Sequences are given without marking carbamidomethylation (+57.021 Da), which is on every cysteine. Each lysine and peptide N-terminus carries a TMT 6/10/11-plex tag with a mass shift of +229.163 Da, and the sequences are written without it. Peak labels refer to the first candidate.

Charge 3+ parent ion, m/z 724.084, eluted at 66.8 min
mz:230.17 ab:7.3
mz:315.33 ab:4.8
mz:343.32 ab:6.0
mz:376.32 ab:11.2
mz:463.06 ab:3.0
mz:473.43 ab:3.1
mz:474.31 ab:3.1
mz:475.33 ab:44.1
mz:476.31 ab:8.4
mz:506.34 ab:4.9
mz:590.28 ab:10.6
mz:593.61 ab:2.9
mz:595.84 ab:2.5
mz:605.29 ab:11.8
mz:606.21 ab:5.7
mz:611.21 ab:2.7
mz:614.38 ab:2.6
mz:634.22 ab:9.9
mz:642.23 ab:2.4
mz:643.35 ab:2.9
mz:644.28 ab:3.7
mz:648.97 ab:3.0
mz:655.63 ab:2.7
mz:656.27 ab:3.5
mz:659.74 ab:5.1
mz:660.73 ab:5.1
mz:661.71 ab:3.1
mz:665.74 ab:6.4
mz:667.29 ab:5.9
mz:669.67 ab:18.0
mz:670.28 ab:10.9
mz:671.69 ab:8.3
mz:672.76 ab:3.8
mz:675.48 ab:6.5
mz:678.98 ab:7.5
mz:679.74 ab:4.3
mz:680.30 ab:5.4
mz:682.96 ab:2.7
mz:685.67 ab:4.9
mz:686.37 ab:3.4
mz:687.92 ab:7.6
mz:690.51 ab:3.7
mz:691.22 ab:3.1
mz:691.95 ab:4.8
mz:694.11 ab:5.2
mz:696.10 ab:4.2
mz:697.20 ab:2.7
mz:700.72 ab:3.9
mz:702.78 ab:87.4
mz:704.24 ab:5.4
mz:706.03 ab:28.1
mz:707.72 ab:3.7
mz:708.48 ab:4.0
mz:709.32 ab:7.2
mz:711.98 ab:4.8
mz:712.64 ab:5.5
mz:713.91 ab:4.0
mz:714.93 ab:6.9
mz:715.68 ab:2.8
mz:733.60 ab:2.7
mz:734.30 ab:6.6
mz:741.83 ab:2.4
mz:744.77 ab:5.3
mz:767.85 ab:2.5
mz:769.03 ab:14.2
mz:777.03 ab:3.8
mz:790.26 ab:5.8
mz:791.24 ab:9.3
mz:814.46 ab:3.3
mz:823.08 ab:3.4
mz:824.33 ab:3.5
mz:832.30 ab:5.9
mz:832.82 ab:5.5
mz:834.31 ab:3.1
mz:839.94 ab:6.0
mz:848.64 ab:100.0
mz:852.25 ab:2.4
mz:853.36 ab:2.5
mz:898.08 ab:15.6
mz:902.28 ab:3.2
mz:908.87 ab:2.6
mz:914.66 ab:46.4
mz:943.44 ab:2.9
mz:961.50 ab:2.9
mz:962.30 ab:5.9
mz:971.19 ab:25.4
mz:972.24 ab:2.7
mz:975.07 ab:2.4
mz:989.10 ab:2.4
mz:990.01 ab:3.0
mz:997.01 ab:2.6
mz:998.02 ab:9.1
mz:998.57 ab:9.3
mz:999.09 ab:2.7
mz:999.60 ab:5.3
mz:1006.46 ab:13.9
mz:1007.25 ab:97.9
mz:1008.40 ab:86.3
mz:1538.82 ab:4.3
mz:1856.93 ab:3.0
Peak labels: y1 +K (376.32); y2 +V (475.33); y3 +D (590.28); y6 +EEL (961.50); y9++ +SMK (769.03); y11++ +YQ (914.66); b1 +L (343.32); b2 +Y (506.34); b3 +Q (634.22); b6++ +SMK (605.29); b7++ +E (669.67); b9++ +EL (791.24); b10++ +D (848.64); b11++ +V (898.08); y4-NH3 (686.37); y5-H2O (814.46); y2 isotope (476.31)
Ranked matches:
1. LYQSMKEELDVK [firm]
PTMs: only the fixed ones
Theoretical neutral mass: 2169.2324 Da
Bond coverage: 8 of 11

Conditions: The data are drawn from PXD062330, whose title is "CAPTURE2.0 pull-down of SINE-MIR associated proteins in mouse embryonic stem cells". The sample under study is from Mus musculus. CAPTURE2.0 biotin pull-down eluates digested on S-Trap micro columns, TMTsixplex labelled and pooled; nanoLC on ACQUITY BEH C18 column coupled to Orbitrap Eclipse Tribrid, LC-MS/MS. Enzymatic digestion was performed using trypsin. Fragment spectra were generated by CID and measured on Orbitrap Eclipse. The fragment scans are low resolution (about ±0.5 m/z).